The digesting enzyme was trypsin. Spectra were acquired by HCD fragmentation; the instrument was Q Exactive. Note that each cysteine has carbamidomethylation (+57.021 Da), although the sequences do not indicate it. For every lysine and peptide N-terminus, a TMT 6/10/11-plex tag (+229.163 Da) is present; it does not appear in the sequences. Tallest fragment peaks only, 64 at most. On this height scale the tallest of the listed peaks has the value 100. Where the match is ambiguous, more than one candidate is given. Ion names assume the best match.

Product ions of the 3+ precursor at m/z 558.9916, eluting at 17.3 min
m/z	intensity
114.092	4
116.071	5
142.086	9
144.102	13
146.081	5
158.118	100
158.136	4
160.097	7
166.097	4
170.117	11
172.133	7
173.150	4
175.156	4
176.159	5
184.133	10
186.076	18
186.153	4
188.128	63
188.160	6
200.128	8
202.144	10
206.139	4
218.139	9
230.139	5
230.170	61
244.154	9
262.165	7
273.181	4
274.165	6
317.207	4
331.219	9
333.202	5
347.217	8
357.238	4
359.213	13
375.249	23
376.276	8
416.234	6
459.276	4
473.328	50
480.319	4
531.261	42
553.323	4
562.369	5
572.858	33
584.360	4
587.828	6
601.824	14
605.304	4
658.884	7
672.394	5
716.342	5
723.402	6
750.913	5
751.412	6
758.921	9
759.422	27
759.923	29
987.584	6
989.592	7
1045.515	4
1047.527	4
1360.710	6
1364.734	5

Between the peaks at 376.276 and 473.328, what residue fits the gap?
The step is 97.052; proline (P) has residue mass 97.053 and matches it.

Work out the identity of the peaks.
376.276 = y1 +K | 473.328 = y2 +P | 480.319 = y4²⁺ +KE | 572.858 = y6²⁺ +GQ | 658.884 = y8²⁺ +GD | 359.213 = b1 +E | 416.234 = b2 +G | 531.261 = b3 +D | 716.342 = b5 +GQ | 601.824 = b7²⁺ +KE | 584.360 = y3-H2O | 331.219 = a1 | 230.170 = tag ion

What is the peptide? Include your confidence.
{"EGDGQKEPK": "99%"}

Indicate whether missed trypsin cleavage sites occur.
1; cleavage was missed after K6.

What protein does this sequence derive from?
Supervillin (Svil, Q8K4L3), residues 944 to 952.

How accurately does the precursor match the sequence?
theoretical_mz=558.9925; error=-1.6 ppm.

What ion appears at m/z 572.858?
Peak at m/z 572.858, assigned y6²⁺: the last 6 residues (GQKEPK), charge 2+.